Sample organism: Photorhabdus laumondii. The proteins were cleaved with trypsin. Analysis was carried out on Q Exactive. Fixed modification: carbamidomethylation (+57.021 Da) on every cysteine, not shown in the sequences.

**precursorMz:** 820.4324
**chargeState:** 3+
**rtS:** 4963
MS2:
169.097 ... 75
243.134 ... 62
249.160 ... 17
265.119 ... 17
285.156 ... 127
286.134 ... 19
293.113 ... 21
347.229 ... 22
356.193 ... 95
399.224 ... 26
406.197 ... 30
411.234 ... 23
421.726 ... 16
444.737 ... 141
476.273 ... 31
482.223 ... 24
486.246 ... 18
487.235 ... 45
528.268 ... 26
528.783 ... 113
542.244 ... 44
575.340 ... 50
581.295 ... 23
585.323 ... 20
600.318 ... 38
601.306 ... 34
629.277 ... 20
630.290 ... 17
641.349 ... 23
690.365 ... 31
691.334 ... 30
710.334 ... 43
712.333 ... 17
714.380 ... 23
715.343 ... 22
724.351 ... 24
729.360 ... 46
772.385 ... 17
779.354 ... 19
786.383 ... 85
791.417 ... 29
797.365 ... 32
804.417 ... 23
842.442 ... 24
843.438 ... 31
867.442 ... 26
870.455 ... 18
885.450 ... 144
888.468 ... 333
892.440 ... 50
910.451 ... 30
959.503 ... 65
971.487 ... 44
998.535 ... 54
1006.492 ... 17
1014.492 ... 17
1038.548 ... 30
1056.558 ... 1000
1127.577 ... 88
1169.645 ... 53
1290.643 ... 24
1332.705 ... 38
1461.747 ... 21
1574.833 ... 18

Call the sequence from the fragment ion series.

Precursor m/z 820.4324, charge 3+, neutral mass 2458.275 Da.

y series from the C-terminal end, starting value H2O + H+ (19.018):
y 347.229: +328.211 = a stretch of undetermined residues
y 476.273: +129.044 = E
y 575.340: +99.067 = V
y 690.365: +115.025 = D
y 791.417: +101.052 = T
y 888.468: +97.051 = P
y 959.503: +71.035 = A
y 1056.558: +97.055 = P
y 1169.645: +113.087 = L/I
y 1332.705: +163.060 = Y
y 1461.747: +129.042 = E
y 1574.833: +113.086 = L/I
Interval from the last y ion to the full peptide (MH+): 884.45 = a stretch of undetermined residues

b series read N-terminus first; origin at a proton (1.007):
b 285.156: +284.149 = tentatively Q + R, order unknown
b 356.193: +71.037 = A
b 487.235: +131.042 = M
b 600.318: +113.083 = L/I
b 715.343: +115.025 = D
b 786.383: +71.040 = A
b 885.450: +99.067 = V
b 998.535: +113.085 = L/I
b 1127.577: +129.042 = E
b 1290.643: +163.066 = Y

These singly charged ions give only part of the sequence: (284.149 Da)AMLDAVLEYLPAPTDVE(328.211 Da). L stands for leucine or isoleucine, which have the same mass.

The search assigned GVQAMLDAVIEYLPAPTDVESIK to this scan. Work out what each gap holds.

GVQ accounts for the 284.149 gap (calc. 284.148).
SIK accounts for the 328.211 gap (calc. 328.211).
The whole peptide comes to 2458.267 Da, against 2458.275 measured.

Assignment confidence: secure
Ion assignments: 347.229 y3 | 476.273 y4 | 575.340 y5 | 690.365 y6 | 791.417 y7 | 888.468 y8 | 444.737 y8^2 | 959.503 y9 | 1056.558 y10 | 528.783 y10^2 | 1169.645 y11 | 585.323 y11^2 | 1332.705 y12 | 1461.747 y13 | 1574.833 y14 | 285.156 b3 | 356.193 b4 | 487.235 b5 | 600.318 b6 | 715.343 b7 | 786.383 b8 | 885.450 b9 | 998.535 b10 | 1127.577 b11 | 1290.643 b12 | 870.455 y8-H2O | 1038.548 y10-H2O | 867.442 b9-H2O | 169.097 PA internal | 243.134 IE internal | 265.119 EY-CO internal | 286.134 DAV internal | 293.113 EY internal | 399.224 LDAV internal | 406.197 IEY internal | 482.223 PAPTD internal | 542.244 PTDVE internal | 581.295 PAPTDV internal | 629.277 PTDVES internal | 630.290 PTDVES internal+i